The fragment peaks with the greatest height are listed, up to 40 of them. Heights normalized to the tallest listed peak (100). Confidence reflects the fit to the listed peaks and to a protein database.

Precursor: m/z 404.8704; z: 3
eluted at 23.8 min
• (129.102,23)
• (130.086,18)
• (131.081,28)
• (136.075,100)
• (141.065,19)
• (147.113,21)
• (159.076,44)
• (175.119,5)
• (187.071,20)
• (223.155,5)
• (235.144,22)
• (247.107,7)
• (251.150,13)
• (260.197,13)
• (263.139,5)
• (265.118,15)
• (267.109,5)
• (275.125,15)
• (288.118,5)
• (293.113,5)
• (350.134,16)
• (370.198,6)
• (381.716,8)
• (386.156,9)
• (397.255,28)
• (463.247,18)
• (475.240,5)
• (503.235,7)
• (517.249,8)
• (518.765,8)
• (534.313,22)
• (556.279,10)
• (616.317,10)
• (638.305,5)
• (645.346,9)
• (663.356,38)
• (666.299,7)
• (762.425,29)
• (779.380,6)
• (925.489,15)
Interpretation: TGEYVEHHLK - 99%
Modifications: none; Chemical formula: C54H81N15O17; Theoretical neutral mass: 1211.5935 Da; Precursor error: -3.4 ppm
Peak identities: {"129.102": "y1-18", "130.086": "y1-17", "131.081": "a2", "136.075": "immonium Y", "141.065": "b2-18", "147.113": "y1", "159.076": "b2", "187.071": "int. GE", "223.155": "int. HL-28", "235.144": "int. YV-28", "251.150": "int. HL", "260.197": "y2", "263.139": "int. YV", "265.118": "int. EY-28", "267.109": "int. EH", "275.125": "int. HH", "288.118": "b3", "293.113": "int. EY", "350.134": "int. GEY", "381.716": "y6(2+)", "397.255": "y3", "463.247": "y7(2+)", "503.235": "int. VEHH", "517.249": "int. EHHL", "518.765": "y8-18(2+)", "534.313": "y4", "556.279": "y9(2+)", "645.346": "y5-18", "663.356": "y5", "762.425": "y6", "925.489": "y7"}

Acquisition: The sample under study is from Marchantia polymorpha. The digestion used trypsin. The instrument was Orbitrap Exploris 480, and the fragmentation method was HCD.